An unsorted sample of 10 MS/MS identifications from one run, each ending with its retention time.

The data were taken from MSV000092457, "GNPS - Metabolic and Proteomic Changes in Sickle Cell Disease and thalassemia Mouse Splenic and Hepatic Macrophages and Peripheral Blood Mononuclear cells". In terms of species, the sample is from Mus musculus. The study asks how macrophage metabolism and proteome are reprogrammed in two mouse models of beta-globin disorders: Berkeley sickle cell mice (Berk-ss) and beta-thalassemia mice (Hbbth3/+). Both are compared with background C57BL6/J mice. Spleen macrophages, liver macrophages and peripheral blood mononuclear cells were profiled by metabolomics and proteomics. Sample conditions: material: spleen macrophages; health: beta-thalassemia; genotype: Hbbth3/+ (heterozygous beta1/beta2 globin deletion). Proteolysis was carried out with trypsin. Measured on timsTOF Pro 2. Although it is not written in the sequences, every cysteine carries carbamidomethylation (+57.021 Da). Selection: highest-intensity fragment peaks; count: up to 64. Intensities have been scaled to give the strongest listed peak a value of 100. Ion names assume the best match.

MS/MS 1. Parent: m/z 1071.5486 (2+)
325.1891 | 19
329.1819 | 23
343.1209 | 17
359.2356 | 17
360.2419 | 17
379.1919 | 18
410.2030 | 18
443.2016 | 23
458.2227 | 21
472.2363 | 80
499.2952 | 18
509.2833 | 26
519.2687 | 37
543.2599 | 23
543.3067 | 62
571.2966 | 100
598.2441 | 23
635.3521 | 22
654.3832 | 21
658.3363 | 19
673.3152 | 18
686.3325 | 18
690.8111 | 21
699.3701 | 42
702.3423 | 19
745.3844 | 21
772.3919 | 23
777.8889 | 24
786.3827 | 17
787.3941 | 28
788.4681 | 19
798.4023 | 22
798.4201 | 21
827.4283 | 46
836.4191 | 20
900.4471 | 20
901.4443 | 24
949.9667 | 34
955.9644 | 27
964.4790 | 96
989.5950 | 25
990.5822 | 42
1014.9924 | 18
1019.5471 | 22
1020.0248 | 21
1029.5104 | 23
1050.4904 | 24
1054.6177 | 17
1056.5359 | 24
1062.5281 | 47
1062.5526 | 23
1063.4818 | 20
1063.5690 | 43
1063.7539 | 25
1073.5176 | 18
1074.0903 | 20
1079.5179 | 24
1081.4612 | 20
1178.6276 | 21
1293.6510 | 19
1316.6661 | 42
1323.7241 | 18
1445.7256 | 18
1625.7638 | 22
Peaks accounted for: b9+ 964.4790 | b4+ 472.2363 | parent-H2O++ 1062.5281 | b8+ 827.4283 | y10+ 1063.5690 | b6+ 699.3701 | y4+ 519.2687 | y18-NH3++ 955.9644 | y15-NH3++ 777.8889 | b10+ 1079.5179 | int TQEV 458.2227 | y17++ 900.4471 | b3-H2O+ 325.1891 | y12++ 658.3363 | y19++ 1014.9924 | y3+ 359.2356 | y15++ 786.3827
Match: ITQEVQGAHDGGVFALCALR (confidence 0.99)
Recorded at 29.4 min

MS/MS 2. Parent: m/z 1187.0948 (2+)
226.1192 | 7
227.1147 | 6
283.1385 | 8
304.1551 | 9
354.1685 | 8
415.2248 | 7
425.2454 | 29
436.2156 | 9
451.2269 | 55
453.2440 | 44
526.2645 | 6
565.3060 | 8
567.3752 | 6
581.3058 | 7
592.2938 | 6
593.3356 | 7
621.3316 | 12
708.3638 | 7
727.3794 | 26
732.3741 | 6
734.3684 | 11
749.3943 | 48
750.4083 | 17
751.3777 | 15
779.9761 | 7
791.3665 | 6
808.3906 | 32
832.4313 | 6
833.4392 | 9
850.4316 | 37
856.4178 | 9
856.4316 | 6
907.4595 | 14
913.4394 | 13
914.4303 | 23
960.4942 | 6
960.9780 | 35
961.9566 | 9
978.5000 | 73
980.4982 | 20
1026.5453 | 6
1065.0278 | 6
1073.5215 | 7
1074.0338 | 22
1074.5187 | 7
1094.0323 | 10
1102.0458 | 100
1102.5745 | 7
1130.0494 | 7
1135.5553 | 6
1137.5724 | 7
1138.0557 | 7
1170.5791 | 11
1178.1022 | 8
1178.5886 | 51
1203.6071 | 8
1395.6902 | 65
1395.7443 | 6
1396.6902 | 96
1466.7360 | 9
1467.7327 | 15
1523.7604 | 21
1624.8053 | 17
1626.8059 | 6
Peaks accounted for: y21++ 1102.0458 | y12+ M+1 1396.6902 | b11+ 978.5000 | y12+ 1395.6902 | y3+ 451.2269 | parent-NH3++ 1178.5886 | b8+ 749.3943 | b5+ 453.2440 | b9+ 850.4316 | y18++ 960.9780 | y5+ 727.3794 | y14+ 1523.7604 | y15+ 1624.8053 | y13+ M+1 1467.7327 | b10+ 907.4595 | y7+ 913.4394 | b7+ 621.3316 | y10+ 1170.5791 | y13+ 1466.7360 | y6+ 856.4178 | b5-NH3+ 436.2156 | int GPQ 283.1385 | parent-H2O++ 1178.1022 | b13+ 1203.6071 | int PQ 226.1192 | y22++ 1137.5724 | y20++ 1073.5215 | y20-NH3++ 1065.0278 | b8-NH3+ 732.3741 | b11-H2O+ 960.4942 | int PAQTGA 526.2645 | y8+ 1026.5453 | b9-H2O+ 832.4313
Match: VAGPQPAQTGAPQGSLGEYLFER (confidence 0.99)
Recorded at 33.3 min

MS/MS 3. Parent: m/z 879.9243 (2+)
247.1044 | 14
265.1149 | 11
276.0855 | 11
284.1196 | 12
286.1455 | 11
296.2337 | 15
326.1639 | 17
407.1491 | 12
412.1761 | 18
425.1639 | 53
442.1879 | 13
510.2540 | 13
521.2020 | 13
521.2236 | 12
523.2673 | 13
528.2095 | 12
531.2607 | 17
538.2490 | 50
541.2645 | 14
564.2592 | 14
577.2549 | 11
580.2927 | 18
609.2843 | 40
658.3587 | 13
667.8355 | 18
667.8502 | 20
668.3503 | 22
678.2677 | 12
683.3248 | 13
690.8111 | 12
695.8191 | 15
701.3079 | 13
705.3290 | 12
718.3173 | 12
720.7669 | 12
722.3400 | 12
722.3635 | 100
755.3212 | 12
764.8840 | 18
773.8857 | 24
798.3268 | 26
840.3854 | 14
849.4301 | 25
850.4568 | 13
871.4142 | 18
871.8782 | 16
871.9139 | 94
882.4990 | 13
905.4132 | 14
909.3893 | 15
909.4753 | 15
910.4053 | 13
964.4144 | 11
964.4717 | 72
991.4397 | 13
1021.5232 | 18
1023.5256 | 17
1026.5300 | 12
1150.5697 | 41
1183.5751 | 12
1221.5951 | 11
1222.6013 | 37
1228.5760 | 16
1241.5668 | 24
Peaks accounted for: y5+ 722.3635 | b4+ 425.1639 | b5+ 538.2490 | y9+ 1150.5697 | b6+ 609.2843 | y13++ 773.8857 | y11++ M+1 668.3503 | y11++ 667.8502 | y13-H2O++ 764.8840 | parent-NH3++ 871.4142 | y8+ 1021.5232 | b9+ 909.3893 | y6+ 850.4568 | a5+ 510.2540 | b5-NH3+ 521.2236 | y5-NH3+ 705.3290 | b4-H2O+ 407.1491 | y10+ 1221.5951
Match: [Gln->pyro-Glu]-QTPDLAENGKPWTYR (confidence 0.99)
Recorded at 26.5 min

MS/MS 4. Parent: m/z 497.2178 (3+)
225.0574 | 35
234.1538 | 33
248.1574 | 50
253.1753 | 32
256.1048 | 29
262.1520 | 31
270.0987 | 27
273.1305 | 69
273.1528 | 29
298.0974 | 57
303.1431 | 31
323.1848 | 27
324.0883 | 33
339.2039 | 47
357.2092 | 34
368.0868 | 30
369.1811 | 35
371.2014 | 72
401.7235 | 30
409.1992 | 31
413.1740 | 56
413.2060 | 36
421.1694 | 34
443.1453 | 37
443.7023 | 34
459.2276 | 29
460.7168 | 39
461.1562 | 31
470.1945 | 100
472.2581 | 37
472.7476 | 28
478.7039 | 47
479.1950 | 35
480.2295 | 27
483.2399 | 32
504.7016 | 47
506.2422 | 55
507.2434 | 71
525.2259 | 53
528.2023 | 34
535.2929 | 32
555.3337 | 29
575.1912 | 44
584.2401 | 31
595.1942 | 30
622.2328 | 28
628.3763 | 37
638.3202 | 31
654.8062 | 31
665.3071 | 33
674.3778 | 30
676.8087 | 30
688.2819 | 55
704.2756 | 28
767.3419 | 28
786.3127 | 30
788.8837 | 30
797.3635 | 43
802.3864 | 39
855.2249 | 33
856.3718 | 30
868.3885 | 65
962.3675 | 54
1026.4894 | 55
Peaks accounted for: b7++ 470.1945 | b2+ 298.0974 | b6++ 413.1740 | b5+ 688.2819 | b3-H2O+ 443.1453 | y5+ 665.3071 | b3+ 461.1562 | a2+ 270.0987
Match: HCYNIHNCIMK (confidence 0.99)
Recorded at 13.3 min

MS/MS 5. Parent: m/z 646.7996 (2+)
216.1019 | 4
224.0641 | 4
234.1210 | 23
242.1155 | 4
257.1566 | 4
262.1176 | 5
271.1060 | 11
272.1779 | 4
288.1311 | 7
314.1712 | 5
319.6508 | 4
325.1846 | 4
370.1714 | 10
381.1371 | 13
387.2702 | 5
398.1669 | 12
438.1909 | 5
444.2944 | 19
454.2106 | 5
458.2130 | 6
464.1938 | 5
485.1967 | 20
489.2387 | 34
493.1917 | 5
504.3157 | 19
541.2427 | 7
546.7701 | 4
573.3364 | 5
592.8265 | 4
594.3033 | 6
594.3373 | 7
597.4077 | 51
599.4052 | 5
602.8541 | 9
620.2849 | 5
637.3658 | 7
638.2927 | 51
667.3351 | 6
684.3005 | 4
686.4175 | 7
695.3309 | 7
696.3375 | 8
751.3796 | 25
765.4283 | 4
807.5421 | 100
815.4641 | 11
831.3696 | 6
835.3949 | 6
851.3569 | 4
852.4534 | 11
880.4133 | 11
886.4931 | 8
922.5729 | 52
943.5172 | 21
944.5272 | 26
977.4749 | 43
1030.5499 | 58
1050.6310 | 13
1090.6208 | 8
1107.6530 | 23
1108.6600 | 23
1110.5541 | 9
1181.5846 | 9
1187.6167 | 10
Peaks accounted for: y5+ 638.2927 | y8+ 977.4749 | y8++ 489.2387 | y6+ 751.3796 | y7+ 880.4133 | y4+ 541.2427 | a2+ 288.1311 | y3+ 454.2106 | y5-H2O+ 620.2849 | int PELPSC 684.3005 | y5++ 319.6508
Match: WEPELPSCFK (confidence 0.99)
Probable co-eluting peptide: NFSGAELEGLVR [z=2] - b2+ 262.1176 | y3+ 387.2702 | y4+ 444.2944 | y5+ 573.3364 | y6+ 686.4175 | y7+ 815.4641 | y8+ 886.4931 | y9+ 943.5172 | y10+ 1030.5499
Recorded at 30.9 min

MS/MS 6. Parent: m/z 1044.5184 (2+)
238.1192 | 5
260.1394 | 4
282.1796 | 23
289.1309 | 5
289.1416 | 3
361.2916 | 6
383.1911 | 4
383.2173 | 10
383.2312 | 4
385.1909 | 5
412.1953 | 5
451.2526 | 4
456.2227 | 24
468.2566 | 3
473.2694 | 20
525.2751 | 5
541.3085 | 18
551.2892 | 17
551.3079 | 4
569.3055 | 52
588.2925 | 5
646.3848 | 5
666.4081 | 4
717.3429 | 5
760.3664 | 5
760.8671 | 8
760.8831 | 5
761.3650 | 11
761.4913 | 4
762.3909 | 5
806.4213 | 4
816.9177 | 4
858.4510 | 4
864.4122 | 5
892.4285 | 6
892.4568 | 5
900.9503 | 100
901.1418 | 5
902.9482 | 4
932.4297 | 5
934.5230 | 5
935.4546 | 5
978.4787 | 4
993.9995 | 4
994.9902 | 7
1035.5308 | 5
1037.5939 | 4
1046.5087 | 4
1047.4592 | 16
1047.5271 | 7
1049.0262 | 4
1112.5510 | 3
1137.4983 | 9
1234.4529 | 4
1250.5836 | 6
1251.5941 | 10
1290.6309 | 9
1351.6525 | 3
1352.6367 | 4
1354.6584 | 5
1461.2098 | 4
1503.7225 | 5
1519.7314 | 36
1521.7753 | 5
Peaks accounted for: y17++ 900.9503 | b5+ 569.3055 | y14+ 1519.7314 | b4+ 456.2227 | int PAL 282.1796 | y4+ 473.2694 | b5-H2O+ 551.2892 | y14++ M+2 761.3650 | y10+ 1137.4983 | y14++ M+1 760.8671 | y11+ 1250.5836 | y17-NH3++ 892.4285 | y8+ 935.4546 | y14++ 760.3664 | y5+ 588.2925 | y7+ 864.4122 | b3+ 385.1909 | parent-H2O++ 1035.5308 | y6+ 717.3429 | y18++ 993.9995 | y15++ 816.9177 | a2+ 260.1394 | int LPAT 383.2312 | y12+ 1351.6525
Match: TWPALPATLDSAFEDPQTK (confidence 0.99)
Recorded at 40.7 min

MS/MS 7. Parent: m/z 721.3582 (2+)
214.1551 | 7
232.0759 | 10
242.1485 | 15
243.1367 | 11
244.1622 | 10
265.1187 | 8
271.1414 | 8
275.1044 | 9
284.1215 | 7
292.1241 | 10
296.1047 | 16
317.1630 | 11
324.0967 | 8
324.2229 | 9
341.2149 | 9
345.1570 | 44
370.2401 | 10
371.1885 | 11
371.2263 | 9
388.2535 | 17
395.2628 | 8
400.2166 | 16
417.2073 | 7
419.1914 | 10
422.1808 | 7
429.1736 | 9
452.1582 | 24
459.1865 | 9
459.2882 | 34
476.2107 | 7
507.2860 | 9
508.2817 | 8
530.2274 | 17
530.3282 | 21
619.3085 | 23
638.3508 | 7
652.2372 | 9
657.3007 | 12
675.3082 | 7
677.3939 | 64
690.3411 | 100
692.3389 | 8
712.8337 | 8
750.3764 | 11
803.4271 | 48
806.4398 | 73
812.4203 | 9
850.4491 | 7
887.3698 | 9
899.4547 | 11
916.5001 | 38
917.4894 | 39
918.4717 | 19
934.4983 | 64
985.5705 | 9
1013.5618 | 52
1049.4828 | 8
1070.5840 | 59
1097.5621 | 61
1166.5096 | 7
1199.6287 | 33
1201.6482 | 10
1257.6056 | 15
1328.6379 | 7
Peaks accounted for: y7+ 806.4398 | y8+ 934.4983 | y6+ 677.3939 | y9+ 1097.5621 | b3+ 345.1570 | y8-NH3+ 917.4894 | y8-H2O+ 916.5001 | y4+ 459.2882 | int CYQ 452.1582 | y5+ 530.3282 | y3+ 388.2535 | y10+ 1257.6056 | int QL 242.1485 | a3+ 317.1630 | int AC 232.0759 | int EFAA 419.1914 | y3-NH3+ 371.2263 | int AAQ 271.1414 | parent-NH3++ 712.8337 | int QL-CO 214.1551 | y11+ 1328.6379 | int QEFA 476.2107
Match: IACYQEFAAQLK (confidence 0.99)
Recorded at 28.7 min

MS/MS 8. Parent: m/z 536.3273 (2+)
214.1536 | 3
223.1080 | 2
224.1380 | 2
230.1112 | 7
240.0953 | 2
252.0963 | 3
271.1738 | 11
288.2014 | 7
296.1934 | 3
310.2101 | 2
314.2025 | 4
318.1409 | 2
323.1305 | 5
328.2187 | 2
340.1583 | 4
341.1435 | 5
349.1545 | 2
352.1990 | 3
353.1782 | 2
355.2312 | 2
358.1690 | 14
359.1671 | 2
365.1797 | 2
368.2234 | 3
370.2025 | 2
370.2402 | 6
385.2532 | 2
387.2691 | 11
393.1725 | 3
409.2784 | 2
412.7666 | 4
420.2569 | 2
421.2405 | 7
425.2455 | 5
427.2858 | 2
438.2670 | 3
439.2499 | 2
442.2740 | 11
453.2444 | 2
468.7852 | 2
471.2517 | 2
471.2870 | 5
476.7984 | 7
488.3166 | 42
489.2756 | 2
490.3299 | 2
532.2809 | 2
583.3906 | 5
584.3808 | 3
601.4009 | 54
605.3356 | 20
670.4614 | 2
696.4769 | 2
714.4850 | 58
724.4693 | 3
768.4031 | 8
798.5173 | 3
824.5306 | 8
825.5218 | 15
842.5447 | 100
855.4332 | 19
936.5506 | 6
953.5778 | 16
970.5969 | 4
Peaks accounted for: y7+ 842.5447 | y6+ 714.4850 | y5+ 601.4009 | y4+ 488.3166 | y8-NH3+ 953.5778 | y7-NH3+ 825.5218 | b3+ 358.1690 | y2-NH3+ 271.1738 | y3+ 387.2691 | y7-H2O+ 824.5306 | b2+ 230.1112 | y2+ 288.2014 | y8-H2O++ 476.7984 | y3-NH3+ 370.2402 | y5-H2O+ 583.3906 | b3-NH3+ 341.1435 | y4-NH3+ 471.2870 | b3-H2O+ 340.1583 | y8+ 970.5969 | y7-H2O++ 412.7666 | y5-NH3+ 584.3808 | int QLI 355.2312 | b4-H2O+ 453.2444 | b4+ 471.2517 | int LITV 427.2858 | int LIT-H2O 310.2101 | int LIT 328.2187 | y6-H2O+ 696.4769
Match: TQQLITVLR (confidence 0.99)
Probable co-eluting peptide: AFSYYGPLR [z=2] - y3+ 385.2532 | y4+ 442.2740 | y5+ 605.3356 | y6+ 768.4031 | y7+ 855.4332
Recorded at 26.2 min

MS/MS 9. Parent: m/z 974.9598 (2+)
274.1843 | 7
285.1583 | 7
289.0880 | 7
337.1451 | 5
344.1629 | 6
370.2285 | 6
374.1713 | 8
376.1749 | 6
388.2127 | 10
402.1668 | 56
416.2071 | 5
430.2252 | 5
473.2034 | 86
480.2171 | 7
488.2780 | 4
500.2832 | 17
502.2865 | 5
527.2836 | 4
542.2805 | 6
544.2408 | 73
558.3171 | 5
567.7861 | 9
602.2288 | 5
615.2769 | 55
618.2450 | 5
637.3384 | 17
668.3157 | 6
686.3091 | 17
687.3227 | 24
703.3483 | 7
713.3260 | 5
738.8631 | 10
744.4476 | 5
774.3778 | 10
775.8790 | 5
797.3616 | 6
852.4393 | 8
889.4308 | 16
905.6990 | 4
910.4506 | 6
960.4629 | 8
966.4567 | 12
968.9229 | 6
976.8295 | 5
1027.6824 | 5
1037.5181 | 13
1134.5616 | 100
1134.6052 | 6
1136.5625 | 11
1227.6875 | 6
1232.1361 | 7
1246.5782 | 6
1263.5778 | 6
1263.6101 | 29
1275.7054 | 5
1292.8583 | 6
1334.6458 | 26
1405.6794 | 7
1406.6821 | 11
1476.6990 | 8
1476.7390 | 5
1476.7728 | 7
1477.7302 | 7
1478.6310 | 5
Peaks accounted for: y11+ 1134.5616 | b4+ 473.2034 | b5+ 544.2408 | b3+ 402.1668 | b6+ 615.2769 | y12+ 1263.6101 | y13+ 1334.6458 | y4+ 500.2832 | y5+ 637.3384 | b7+ 686.3091 | y10+ 1037.5181 | parent-NH3++ 966.4567 | y14+ M+1 1406.6821 | y15++ 738.8631 | y16++ 774.3778 | y11++ 567.7861 | y15+ 1476.6990 | a3+ 374.1713 | y7+ 852.4393 | y14+ 1405.6794 | y14++ 703.3483 | y2+ 274.1843 | b2+ 289.0880 | b7-H2O+ 668.3157 | b8-H2O+ 797.3616 | y12-NH3+ 1246.5782
Match: [Acetyl]-MDLAAAAEPGAGSQHPEVR (confidence 0.99)
Recorded at 27.1 min

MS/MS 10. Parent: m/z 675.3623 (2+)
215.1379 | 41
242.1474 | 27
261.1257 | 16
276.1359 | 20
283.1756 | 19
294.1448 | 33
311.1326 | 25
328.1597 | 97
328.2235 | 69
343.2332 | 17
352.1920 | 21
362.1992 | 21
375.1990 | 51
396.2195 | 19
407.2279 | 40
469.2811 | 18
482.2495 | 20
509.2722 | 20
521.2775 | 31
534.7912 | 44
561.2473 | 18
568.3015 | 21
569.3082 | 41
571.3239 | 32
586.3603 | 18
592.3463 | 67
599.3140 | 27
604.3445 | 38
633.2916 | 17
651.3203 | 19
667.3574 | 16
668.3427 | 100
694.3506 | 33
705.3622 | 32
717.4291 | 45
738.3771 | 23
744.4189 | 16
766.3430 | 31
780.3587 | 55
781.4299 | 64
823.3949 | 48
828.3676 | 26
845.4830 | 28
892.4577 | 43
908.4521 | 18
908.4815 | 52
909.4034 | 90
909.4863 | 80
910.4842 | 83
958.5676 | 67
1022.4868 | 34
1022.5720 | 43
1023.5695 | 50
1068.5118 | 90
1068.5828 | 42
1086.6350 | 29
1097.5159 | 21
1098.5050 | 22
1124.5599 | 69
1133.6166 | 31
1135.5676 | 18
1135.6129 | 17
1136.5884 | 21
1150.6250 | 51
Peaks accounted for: y5+ 668.3427 | b3+ 328.1597 | y7+ M+1 910.4842 | y7+ 909.4863 | y8-CH4SO+ 958.5676 | y6+ 781.4299 | y9+ 1150.6250 | y8+ M+1 1023.5695 | y6-CH4SO+ 717.4291 | y8+ 1022.5720 | y7-NH3+ 892.4577 | b5+ 569.3082 | y3+ 407.2279 | y5-CH4SO+ 604.3445 | y2+ 294.1448 | y4+ 521.2775 | y9-NH3+ 1133.6166 | y9-CH4SO+ 1086.6350 | y7-CH4SO+ 845.4830 | b3-NH3+ 311.1326 | y2-H2O+ 276.1359 | y5-NH3+ 651.3203 | y3-CH4SO+ 343.2332
Match: AQQLQIFNLM[Oxidation]K (confidence 0.99)
Recorded at 30.4 min